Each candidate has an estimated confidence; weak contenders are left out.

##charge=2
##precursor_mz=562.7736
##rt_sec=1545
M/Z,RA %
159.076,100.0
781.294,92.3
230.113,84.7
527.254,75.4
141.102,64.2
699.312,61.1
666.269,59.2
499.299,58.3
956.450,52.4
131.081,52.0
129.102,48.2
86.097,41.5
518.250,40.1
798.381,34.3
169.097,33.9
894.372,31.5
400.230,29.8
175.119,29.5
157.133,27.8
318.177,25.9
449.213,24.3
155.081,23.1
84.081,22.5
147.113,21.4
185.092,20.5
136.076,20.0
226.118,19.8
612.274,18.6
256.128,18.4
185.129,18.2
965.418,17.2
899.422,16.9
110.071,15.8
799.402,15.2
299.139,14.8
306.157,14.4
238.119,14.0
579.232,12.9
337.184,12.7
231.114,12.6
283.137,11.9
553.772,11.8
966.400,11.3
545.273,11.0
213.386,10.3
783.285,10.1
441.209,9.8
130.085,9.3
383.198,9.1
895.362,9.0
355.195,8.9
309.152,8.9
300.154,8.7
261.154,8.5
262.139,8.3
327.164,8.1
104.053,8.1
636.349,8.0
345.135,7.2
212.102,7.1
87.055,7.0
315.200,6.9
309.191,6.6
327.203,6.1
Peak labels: 147.113 y1 +K; 261.154 y2 +N; 318.177 y3 +G; 449.213 y4 +M; 612.274 y5 +Y; 699.312 y6 +S; 798.381 y7 +V; 899.422 y8 +T; 956.450 y9 +G; 527.254 y10^2+ +P; 169.097 b2 +AP; 226.118 b3 +G; 327.164 b4 +T; 129.102 y1-18; 130.085 y1-17; 441.209 y8-18^2+; 518.250 y10-18^2+; 309.152 b4-18; 141.102 a2; 553.772 precursor-18^2+; 238.119 internal PGT-18; 256.128 internal PGT; 355.195 internal PGTV; 84.081 imm. K-17; 87.055 imm. N; 104.053 imm. M; 136.076 imm. Y
Likeliest peptide: APGTVSYMGNK (high)
Bonds covered: 10 of 10; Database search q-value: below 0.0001; Measured neutral mass: 1123.533 Da; Stretches of unproven order: none

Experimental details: Source species: Maribacter sp. MAR_2009_72. The proteins were cleaved with trypsin. Mass spectrometer Q Exactive HF, fragmentation HCD.